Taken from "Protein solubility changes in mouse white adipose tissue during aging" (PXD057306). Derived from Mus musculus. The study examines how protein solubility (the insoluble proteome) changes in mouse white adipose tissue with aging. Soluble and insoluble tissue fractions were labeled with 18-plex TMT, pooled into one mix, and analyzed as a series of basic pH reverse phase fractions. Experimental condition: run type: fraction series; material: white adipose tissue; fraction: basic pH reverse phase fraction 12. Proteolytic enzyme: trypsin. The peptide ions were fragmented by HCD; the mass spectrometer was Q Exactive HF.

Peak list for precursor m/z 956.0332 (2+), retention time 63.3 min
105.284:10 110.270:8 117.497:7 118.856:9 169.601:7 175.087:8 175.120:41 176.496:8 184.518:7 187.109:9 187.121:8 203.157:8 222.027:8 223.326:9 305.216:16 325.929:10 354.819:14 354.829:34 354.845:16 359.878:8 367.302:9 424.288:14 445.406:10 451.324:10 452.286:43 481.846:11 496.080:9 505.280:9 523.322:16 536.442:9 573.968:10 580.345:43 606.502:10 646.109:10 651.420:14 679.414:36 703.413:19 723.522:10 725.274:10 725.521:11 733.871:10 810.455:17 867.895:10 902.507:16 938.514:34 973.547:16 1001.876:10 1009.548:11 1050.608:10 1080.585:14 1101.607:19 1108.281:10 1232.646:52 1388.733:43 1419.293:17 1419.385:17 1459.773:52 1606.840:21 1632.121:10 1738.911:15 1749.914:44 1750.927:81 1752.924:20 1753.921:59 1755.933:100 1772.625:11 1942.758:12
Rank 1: (tmtpro)-FAGVMQAAQAASISVR
Match probability: 0.99
Theoretical neutral mass: 1910.0369 Da
Precursor error: +7.8 ppm
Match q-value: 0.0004
Source protein: Hydroxymethylglutaryl-CoA lyase, mitochondrial (Hmgcl, P38060)
Residues whose order the peaks leave open: A10-V15
Peak labels:
175.120: y_1
703.413: y_7
902.507: y_9
973.547: y_10
1101.607: y_11
1232.646: y_12
1388.733: y_14
1459.773: y_15
452.286: b_1
523.322: b_2
580.345: b_3
679.414: b_4
810.455: b_5
938.514: b_6
1009.548: b_7
1080.585: b_8
424.288: a_1
651.420: a_4
305.216: cleaved tag